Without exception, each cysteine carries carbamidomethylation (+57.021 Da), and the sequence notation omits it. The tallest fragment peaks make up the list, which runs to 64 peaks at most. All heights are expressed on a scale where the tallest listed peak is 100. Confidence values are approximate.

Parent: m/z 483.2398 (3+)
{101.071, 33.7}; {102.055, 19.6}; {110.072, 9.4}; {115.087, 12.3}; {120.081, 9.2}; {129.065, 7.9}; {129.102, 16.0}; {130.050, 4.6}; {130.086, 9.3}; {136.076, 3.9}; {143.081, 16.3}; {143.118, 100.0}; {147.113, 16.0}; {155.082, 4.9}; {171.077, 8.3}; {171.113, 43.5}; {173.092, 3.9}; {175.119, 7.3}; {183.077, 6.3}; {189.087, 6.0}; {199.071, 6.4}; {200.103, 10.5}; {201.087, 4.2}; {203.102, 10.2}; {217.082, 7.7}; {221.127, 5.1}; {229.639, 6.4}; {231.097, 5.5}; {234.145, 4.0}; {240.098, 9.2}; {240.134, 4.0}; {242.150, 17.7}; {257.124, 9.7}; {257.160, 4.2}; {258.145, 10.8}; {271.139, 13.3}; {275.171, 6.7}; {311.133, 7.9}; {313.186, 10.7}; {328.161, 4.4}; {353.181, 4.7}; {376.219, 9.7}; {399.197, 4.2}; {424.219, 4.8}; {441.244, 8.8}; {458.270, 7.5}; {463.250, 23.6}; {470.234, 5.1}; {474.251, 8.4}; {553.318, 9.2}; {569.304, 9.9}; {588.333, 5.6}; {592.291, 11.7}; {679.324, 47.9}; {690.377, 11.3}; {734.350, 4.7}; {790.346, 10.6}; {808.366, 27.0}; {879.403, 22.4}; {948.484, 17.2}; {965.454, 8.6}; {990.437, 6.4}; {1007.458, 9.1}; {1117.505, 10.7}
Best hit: AVAAQQAESESTQK (99%)
Modified residues: none | Matched intensity: 75% | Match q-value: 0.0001 | Protein match: Opsin-1, short-wave-sensitive 1 (opn1sw1, Q9W6A9) | Organism: Danio rerio | Observed mass: 1446.698 Da | Order taken from the database: A1-V2
Annotation:
{101.071, 33.7} immonium Q; {102.055, 19.6} immonium E; {110.072, 9.4} unassigned; {115.087, 12.3} int. AA-CO; {120.081, 9.2} unassigned; {129.065, 7.9} unassigned; {129.102, 16.0} y1-H2O; {130.050, 4.6} unassigned; {130.086, 9.3} y1-NH3; {136.076, 3.9} unassigned; {143.081, 16.3} int. AA; {143.118, 100.0} a2; {147.113, 16.0} y1; {155.082, 4.9} unassigned; {171.077, 8.3} int. ST-H2O; {171.113, 43.5} b2; {173.092, 3.9} int. AE-CO; {175.119, 7.3} unassigned; {183.077, 6.3} int. AE-H2O; {189.087, 6.0} int. ST; {199.071, 6.4} int. ES-H2O; {200.103, 10.5} int. AQ; {201.087, 4.2} int. AE; {203.102, 10.2} unassigned; {217.082, 7.7} int. ES; {221.127, 5.1} unassigned; {229.639, 6.4} unassigned; {231.097, 5.5} unassigned; {234.145, 4.0} unassigned; {240.098, 9.2} unassigned; {240.134, 4.0} unassigned; {242.150, 17.7} b3; {257.124, 9.7} int. QQ; {257.160, 4.2} y2-H2O; {258.145, 10.8} y2-NH3; {271.139, 13.3} int. AAQ; {275.171, 6.7} y2; {311.133, 7.9} unassigned; {313.186, 10.7} b4; {328.161, 4.4} int. AQQ; {353.181, 4.7} unassigned; {376.219, 9.7} y3; {399.197, 4.2} int. AAQQ; {424.219, 4.8} b5-NH3; {441.244, 8.8} b5; {458.270, 7.5} unassigned; {463.250, 23.6} y4; {470.234, 5.1} unassigned; {474.251, 8.4} unassigned; {553.318, 9.2} unassigned; {569.304, 9.9} b6; {588.333, 5.6} unassigned; {592.291, 11.7} y5; {679.324, 47.9} y6; {690.377, 11.3} unassigned; {734.350, 4.7} unassigned; {790.346, 10.6} unassigned; {808.366, 27.0} y7; {879.403, 22.4} y8; {948.484, 17.2} unassigned; {965.454, 8.6} unassigned; {990.437, 6.4} y9-NH3; {1007.458, 9.1} y9; {1117.505, 10.7} y10-H2O

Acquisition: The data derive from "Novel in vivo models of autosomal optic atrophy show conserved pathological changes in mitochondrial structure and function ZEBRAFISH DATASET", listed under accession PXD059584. Sample species: Danio rerio. Sample conditions: material: larval heads. The digestion used trypsin. For these measurements the instrument was Q Exactive. Multiply charged fragments may be listed at their singly charged m/z, since the data were charge-deconvoluted.